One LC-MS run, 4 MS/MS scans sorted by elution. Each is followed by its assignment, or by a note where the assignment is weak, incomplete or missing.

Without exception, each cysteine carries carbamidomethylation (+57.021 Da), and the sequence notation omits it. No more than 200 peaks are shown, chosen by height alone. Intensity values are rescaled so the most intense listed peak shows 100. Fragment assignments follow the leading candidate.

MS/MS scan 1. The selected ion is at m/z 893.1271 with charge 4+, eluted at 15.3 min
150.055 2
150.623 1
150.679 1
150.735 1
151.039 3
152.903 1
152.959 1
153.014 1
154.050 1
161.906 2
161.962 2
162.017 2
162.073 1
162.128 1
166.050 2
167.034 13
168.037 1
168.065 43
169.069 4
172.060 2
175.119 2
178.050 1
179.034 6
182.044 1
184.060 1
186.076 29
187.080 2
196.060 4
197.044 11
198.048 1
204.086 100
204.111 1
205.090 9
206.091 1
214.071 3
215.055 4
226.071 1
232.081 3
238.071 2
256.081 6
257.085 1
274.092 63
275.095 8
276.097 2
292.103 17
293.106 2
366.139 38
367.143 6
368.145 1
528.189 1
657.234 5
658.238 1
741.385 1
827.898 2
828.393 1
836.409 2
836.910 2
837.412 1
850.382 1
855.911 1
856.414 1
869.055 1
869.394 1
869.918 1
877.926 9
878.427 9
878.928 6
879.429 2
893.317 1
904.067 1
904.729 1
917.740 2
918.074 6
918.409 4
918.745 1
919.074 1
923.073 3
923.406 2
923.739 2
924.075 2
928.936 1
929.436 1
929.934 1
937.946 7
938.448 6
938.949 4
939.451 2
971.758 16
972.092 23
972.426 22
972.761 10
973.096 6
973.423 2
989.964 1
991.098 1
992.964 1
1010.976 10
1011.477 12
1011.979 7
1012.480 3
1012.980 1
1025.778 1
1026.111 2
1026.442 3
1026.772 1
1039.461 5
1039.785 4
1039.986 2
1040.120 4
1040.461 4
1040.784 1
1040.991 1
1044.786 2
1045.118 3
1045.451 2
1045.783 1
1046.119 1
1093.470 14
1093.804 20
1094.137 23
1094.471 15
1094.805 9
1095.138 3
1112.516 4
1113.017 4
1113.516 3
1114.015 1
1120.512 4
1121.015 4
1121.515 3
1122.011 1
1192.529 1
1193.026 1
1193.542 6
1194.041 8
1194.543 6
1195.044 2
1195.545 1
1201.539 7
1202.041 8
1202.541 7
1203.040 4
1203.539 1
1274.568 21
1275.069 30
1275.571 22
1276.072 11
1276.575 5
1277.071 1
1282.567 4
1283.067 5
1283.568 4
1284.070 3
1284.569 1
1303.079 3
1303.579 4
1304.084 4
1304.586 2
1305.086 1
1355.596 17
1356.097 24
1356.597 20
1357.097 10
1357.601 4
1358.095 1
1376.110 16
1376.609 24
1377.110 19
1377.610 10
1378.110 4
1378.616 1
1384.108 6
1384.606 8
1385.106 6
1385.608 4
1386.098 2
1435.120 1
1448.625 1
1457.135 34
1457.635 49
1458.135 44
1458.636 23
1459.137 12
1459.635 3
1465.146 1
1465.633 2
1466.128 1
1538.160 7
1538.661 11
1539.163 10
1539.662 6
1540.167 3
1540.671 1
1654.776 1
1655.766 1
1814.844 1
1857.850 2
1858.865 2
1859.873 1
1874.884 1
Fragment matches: no assignments
Possible peptides: no reliable match

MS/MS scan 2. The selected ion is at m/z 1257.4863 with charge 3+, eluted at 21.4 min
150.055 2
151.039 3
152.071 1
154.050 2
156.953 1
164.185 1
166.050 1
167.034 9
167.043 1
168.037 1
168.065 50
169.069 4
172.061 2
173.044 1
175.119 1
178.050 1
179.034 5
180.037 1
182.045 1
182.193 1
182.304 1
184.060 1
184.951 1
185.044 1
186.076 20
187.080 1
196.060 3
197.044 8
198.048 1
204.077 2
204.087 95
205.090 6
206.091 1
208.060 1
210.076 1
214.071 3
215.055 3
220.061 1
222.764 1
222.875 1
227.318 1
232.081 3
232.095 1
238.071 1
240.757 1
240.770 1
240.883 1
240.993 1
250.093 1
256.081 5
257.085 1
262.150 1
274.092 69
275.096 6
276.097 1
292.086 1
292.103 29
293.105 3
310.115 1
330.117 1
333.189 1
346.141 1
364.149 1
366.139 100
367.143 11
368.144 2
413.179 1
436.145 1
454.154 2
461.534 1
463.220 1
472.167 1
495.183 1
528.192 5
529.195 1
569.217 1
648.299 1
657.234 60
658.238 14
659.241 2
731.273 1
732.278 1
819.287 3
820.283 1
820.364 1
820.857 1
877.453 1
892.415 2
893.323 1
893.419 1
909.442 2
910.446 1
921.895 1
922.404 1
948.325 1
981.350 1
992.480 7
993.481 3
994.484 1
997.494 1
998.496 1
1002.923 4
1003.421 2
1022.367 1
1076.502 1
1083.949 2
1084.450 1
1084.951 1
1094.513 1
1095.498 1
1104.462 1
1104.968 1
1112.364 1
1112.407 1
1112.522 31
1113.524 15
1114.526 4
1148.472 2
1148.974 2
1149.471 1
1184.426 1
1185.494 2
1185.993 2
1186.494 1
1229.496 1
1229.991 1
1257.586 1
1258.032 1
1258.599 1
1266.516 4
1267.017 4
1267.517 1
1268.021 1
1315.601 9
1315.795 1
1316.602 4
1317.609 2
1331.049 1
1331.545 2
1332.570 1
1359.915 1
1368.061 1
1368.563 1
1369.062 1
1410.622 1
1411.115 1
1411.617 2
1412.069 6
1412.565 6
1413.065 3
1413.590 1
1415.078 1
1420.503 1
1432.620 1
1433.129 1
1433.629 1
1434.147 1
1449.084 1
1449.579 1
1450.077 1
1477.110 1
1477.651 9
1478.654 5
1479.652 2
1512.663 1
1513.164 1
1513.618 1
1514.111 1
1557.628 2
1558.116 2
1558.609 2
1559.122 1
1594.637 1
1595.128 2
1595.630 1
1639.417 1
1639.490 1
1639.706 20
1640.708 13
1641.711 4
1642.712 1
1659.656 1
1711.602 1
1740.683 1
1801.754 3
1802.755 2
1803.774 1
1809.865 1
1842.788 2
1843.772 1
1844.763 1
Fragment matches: no assignments
Possible peptides: not identified

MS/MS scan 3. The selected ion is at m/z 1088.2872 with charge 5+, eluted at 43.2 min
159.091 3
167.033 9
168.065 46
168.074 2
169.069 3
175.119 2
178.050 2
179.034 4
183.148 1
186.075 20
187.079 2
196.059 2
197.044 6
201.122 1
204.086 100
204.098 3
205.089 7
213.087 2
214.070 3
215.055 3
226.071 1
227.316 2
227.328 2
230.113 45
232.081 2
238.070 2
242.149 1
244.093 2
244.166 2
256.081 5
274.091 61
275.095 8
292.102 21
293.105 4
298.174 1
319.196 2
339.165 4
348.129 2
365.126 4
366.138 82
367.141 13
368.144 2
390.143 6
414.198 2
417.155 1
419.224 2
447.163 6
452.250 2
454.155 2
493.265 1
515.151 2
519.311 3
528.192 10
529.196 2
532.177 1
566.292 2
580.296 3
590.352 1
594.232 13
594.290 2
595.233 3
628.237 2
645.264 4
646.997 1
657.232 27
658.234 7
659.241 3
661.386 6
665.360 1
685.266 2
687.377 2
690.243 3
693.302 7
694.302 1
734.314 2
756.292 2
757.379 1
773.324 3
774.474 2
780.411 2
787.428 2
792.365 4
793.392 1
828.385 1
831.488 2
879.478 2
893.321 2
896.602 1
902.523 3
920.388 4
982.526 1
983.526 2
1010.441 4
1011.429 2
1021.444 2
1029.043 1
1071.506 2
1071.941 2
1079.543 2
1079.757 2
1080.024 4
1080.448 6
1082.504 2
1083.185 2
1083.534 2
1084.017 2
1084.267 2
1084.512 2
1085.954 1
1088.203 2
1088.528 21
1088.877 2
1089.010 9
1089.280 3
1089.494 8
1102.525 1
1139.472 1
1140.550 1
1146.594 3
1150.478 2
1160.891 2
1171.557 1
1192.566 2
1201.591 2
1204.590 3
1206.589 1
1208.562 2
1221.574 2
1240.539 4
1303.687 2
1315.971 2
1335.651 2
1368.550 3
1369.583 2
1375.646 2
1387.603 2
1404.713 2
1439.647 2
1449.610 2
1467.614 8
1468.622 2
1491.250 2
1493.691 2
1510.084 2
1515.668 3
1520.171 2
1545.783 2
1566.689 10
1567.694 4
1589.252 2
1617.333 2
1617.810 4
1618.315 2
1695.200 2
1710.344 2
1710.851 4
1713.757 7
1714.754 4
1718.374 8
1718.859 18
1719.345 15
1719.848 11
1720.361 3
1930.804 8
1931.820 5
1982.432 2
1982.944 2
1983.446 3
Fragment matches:
319.196: y3
519.311: y5
661.386: y7
774.474: y8
831.488: y9
902.523: y10
1303.687: y14
1404.713: y15
1545.783: y17-NH3
168.065: ox HexNAc-2H2O
186.075: ox HexNAc-H2O
204.086: ox HexNAc
274.091: ox NeuAc-H2O
292.102: ox NeuAc
366.138: ox HexHexNAc
528.192: ox Hex2HexNAc
657.232: ox HexHexNAcNeuAc
1375.646: Y5^3
1718.374: Y1^2
201.122: int(SI)
230.113: int(AAS)
242.149: int(AGI)
244.093: int(NE)
298.174: int(SPL)
414.198: int(LDAN)
169.069: ox HexNAc-2H2O M+1
187.079: ox HexNAc-H2O M+1
205.089: ox HexNAc M+1
275.095: ox NeuAc-H2O M+1
293.105: ox NeuAc M+1
367.141: ox HexHexNAc M+1
368.144: ox HexHexNAc M+2
529.196: ox Hex2HexNAc M+1
658.234: ox HexHexNAcNeuAc M+1
659.241: ox HexHexNAcNeuAc M+2
Possible peptides:
1) IQSPLFTLDANADIGN(HexNAc4Hex5NeuAc2)GTTSANEAGIAASITAK, 0.90
Theoretical neutral mass: 5436.3984 Da

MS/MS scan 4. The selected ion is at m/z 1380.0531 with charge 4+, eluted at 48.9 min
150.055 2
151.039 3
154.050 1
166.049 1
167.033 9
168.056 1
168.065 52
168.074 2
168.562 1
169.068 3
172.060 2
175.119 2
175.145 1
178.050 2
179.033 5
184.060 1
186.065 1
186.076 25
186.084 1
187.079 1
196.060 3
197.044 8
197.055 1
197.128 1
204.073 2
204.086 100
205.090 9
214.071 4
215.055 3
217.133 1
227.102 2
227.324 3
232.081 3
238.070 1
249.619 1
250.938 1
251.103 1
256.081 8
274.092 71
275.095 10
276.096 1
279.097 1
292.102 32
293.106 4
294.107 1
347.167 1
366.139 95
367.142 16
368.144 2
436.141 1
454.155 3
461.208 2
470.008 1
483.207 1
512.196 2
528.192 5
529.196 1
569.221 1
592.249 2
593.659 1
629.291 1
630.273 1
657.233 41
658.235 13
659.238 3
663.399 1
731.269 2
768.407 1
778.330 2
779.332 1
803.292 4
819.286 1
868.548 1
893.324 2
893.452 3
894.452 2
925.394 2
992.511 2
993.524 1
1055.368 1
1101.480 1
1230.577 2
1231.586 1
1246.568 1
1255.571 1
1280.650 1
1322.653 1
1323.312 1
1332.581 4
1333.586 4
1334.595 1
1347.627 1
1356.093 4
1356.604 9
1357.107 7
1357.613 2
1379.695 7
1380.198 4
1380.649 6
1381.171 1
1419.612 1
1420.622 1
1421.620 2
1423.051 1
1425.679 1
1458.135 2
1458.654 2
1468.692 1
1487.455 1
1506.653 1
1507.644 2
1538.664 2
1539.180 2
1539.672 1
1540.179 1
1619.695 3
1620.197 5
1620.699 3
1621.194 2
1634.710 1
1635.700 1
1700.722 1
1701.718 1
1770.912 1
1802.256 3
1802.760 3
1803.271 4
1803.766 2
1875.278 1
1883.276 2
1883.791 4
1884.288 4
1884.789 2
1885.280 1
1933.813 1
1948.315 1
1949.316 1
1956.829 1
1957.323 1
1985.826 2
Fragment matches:
175.119: y1
461.208: y4
592.249: y5
778.330: y6
925.394: y7
1332.581: y10
1419.612: y11
1506.653: y12
1634.710: y13
483.207: b4-NH3
168.065: ox HexNAc-2H2O
186.076: ox HexNAc-H2O
204.086: ox HexNAc
274.092: ox NeuAc-H2O
292.102: ox NeuAc
366.139: ox HexHexNAc
512.196: ox HexHexNAcFuc
528.192: ox Hex2HexNAc
657.233: ox HexHexNAcNeuAc
1356.093: Y1^2
1538.664: Y3^2
1619.695: Y4^2
1700.722: Y5^2
169.068: ox HexNAc-2H2O M+1
187.079: ox HexNAc-H2O M+1
205.090: ox HexNAc M+1
275.095: ox NeuAc-H2O M+1
276.096: ox NeuAc-H2O M+2
293.106: ox NeuAc M+1
294.107: ox NeuAc M+2
367.142: ox HexHexNAc M+1
368.144: ox HexHexNAc M+2
529.196: ox Hex2HexNAc M+1
658.235: ox HexHexNAcNeuAc M+1
659.238: ox HexHexNAcNeuAc M+2
779.332: y6 M+1
1333.586: y10 M+1
1334.595: y10 M+2
1356.604: Y1^2 M+1
1357.107: Y1^2 M+2
1357.613: Y1^2 M+3
1420.622: y11 M+1
1421.620: y11 M+2
1507.644: y12 M+1
1620.197: Y4^2 M+1
1620.699: Y4^2 M+2
1621.194: Y4^2 M+3
1635.700: y13 M+1
Possible peptides:
1) QLEEFLN(HexNAc5Hex6Fuc1NeuAc3)QSSPFYFWMNGDR as its M+2 isotope, 0.90
Theoretical neutral mass: 5514.1796 Da

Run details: Experimental condition: material: plasma. Protein cleavage by trypsin. The experiment used HCD for fragmentation.